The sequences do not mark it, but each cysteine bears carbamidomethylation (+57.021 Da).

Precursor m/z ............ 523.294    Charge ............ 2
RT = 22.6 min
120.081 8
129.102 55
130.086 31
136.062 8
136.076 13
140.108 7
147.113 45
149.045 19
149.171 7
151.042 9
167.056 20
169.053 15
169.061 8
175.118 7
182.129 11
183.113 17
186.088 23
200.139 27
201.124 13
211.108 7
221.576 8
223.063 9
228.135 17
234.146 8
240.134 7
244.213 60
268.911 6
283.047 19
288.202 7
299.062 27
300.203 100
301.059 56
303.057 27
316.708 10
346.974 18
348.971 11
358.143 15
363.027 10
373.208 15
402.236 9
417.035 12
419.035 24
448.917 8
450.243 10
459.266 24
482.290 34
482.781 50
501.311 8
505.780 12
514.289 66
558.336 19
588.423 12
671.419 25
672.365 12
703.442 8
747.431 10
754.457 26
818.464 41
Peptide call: QVM[+15.9949]IRPASK [99%]
Elemental formula: C44H80N14O13S
Monoisotopic mass: 1044.5750 Da
Intensity explained: 36%
Bond coverage: 7 of 8
Source protein: 40S ribosomal protein S15a, putative (EHI_073600, C4LXM0)
Location: 24-32
Organism: Entamoeba histolytica
Measured neutral mass: 1044.573 Da
What each peak is: {"514.289": "parent-H2O++", "129.102": "y1-H2O", "147.113": "y1", "818.464": "y7", "130.086": "y1-NH3", "200.139": "a2", "754.457": "y7-CH4SO", "671.419": "y6", "459.266": "y8++", "558.336": "y5", "228.135": "b2", "358.143": "b3-NH3", "450.243": "b8++", "402.236": "y4", "234.146": "y2", "211.108": "b2-NH3"}

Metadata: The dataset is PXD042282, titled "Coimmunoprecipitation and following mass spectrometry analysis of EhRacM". The sample comes from Entamoeba histolytica HM-1:IMSS. Recorded for this sample: strain: HM-1:IMSS; material: trophozoites; genotype: empty vector (pEhEx-HA mock); treatment: DSP crosslinking; medium: BIS medium; extract: anti-HA co-immunoprecipitation eluate. Cleaved with trypsin. Which instrument? Orbitrap Fusion Lumos.